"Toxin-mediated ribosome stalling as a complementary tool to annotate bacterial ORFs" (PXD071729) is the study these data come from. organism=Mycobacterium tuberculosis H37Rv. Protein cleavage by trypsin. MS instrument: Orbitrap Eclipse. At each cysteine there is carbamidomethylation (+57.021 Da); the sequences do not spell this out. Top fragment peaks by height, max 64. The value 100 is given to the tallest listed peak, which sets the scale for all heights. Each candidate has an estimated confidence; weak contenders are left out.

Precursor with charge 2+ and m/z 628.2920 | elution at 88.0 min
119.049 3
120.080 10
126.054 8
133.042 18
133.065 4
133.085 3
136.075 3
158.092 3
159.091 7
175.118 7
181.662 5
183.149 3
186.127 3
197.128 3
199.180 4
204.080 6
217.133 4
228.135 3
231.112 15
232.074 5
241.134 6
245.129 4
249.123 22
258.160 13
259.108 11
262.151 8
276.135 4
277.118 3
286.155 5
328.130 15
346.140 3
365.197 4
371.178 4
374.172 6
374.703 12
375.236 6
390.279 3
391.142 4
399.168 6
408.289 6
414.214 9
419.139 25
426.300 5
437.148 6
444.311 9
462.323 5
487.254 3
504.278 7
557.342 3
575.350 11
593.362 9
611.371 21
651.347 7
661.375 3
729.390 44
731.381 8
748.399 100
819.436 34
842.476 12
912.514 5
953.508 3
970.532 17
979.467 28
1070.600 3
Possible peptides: {"EFCAPFELSR": "secure, 99%"}
Elemental formula: C56H82N14O17S
Precursor error: -0.7 ppm
Explained intensity: 52%
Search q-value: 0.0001
Order not fixed by the main ion series: E1-F2
Peak assignments: 120.080 = imm F; 133.042 = imm C(cam); 158.092 = y1-NH3; 175.118 = y1; 204.080 = internal-CA-CO; 217.133 = internal-PF-CO; 232.074 = internal-CA; 245.129 = internal-PF; 249.123 = a2; 259.108 = b2-H2O; 262.151 = y2; 277.118 = b2; 374.172 = internal-PFE; 374.703 = y6^2+; 375.236 = y3; 419.139 = b3-H2O; 437.148 = b3; 487.254 = y4-NH3; 504.278 = y4; 651.347 = y5; 748.399 = y6; 819.436 = y7; 979.467 = y8
Likely also present: WVQLPLAEGSR (2+), giving 286.155 = b2; 414.214 = b3; 729.390 = y7; 842.476 = y8; 970.532 = y9